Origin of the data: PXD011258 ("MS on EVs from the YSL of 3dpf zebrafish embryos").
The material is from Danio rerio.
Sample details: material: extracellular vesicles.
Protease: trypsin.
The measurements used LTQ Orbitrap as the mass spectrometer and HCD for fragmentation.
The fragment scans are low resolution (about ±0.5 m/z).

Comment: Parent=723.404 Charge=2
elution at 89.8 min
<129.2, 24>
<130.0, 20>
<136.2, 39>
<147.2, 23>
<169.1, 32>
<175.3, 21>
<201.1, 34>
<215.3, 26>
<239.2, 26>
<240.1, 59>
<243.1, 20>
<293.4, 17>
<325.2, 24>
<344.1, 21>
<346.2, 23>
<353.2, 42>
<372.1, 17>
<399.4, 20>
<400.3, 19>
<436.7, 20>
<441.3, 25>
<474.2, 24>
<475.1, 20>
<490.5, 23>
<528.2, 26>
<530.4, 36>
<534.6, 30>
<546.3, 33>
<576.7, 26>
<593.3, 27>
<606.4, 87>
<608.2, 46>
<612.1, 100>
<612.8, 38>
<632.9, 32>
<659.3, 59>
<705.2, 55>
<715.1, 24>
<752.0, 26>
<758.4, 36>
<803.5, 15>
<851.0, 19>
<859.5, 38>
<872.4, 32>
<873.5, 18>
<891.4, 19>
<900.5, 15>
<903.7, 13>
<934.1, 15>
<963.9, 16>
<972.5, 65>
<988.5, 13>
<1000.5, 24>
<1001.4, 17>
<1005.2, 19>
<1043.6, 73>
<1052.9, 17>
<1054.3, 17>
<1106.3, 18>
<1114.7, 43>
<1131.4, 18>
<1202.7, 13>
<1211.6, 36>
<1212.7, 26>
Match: AYPAAITVLEAAQK
Estimated probability: 0.99
Intensity explained: 34% | Bonds covered: 10 of 13 | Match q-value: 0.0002 | Protein's organism: Danio rerio | Neutral mass: 1444.793 Da | Order not fixed by the main ion series: A1-Y2, E10-A11, A12-Q13
Annotation: 136.2: Y immonium, 147.2: y1, 346.2: y3, 474.2: b5, 528.2: y5-H2O, 546.3: y5, 606.4: y12²⁺, 659.3: y6, 758.4: y7, 859.5: y8, 900.5: b9, 972.5: y9, 1043.6: y10, 1114.7: y11, 1211.6: y12, 1212.7: y12+i